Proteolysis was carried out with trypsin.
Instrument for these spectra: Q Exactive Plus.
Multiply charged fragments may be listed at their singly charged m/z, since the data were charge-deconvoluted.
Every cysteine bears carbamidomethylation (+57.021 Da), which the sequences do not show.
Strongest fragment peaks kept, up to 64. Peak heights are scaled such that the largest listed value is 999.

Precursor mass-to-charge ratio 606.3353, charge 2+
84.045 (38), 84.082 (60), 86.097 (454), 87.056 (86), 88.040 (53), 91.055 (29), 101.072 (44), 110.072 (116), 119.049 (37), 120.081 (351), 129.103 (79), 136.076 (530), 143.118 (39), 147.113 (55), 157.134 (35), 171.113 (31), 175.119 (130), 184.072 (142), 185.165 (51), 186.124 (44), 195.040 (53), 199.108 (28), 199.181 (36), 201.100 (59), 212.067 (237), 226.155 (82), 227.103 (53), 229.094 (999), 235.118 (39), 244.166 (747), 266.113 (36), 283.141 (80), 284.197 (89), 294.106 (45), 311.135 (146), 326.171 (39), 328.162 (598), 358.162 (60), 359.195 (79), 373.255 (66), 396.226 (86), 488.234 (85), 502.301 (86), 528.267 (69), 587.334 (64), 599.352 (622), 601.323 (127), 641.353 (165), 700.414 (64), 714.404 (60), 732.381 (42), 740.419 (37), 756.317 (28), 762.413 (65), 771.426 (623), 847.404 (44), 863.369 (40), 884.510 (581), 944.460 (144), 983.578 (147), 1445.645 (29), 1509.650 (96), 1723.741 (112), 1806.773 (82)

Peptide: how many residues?
Its length is 11 residues.

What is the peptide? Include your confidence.
NNVIGLLEDPK
Est. probability: 0.99
Runners-up: none close

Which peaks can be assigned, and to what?
147.113 = y1; 244.166 = y2; 359.195 = y3; 488.234 = y4; 601.323 = y5; 714.404 = y6; 771.426 = y7; 884.510 = y8; 983.578 = y9; 229.094 = b2; 328.162 = b3; 129.103 = y1-H2O; 226.155 = y2-H2O; 212.067 = b2-NH3; 311.135 = b3-NH3; 87.056 = a1; 201.100 = a2; 143.118 = int. IG-CO; 171.113 = int. IG; 284.197 = int. IGL; 358.162 = int. LED; 84.045 = imm. E-H2O; 84.082 = imm. K-NH3; 86.097 = imm. L/I; 88.040 = imm. D